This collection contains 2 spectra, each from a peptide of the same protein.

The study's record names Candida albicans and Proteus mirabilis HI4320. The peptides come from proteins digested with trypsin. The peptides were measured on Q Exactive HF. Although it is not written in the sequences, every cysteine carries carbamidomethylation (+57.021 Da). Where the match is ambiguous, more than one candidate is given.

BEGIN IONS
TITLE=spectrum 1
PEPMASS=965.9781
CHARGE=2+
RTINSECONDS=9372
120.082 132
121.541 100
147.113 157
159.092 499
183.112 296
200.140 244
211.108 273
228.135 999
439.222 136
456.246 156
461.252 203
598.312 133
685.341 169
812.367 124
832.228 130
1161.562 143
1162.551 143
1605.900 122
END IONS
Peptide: LNLDWQSFLESHWQK
Est. probability: 0.99
Close rivals: -
Interpreted peaks: 228.135 is b2, 159.092 is imm. W, 211.108 is b2-NH3, 200.140 is a2, 461.252 is y3, 685.341 is y5, 147.113 is y1, 456.246 is b4, 1161.562 is y9, 439.222 is b4-NH3, 598.312 is y4, 120.082 is imm. F

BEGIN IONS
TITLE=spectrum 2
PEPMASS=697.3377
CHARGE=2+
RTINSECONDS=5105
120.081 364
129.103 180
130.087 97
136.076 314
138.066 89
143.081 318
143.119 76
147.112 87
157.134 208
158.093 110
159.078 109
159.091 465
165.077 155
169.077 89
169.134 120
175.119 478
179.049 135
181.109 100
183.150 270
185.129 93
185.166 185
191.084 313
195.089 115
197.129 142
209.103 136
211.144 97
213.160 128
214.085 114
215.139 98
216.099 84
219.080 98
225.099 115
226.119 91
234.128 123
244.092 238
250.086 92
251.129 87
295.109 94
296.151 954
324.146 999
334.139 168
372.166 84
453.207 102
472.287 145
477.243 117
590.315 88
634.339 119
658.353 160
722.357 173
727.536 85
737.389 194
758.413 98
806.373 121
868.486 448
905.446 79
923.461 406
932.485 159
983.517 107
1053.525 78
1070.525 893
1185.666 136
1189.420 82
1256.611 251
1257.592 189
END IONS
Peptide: HWFGEFISQSR
Est. probability: 0.99
Close rivals: -
Interpreted peaks: 324.146 is b2, 296.151 is a2, 1070.525 is y9, 175.119 is y1, 159.091 is imm. W, 923.461 is y8, 120.081 is imm. F, 1256.611 is y10, 737.389 is y6, 334.139 is int(FGE), 477.243 is y4, 158.093 is y1-NH3, 453.207 is b3-H2O, 216.099 is int(SQ), 905.446 is y8-H2O

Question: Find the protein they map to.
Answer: JmjC domain-containing protein (PMI0883, B4EVF7, Proteus mirabilis).

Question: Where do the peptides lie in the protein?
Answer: LNLDWQSFLESHWQK (5-19), HWFGEFISQSR (266-276).

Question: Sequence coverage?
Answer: That is 26 of 373 residues, so 7%.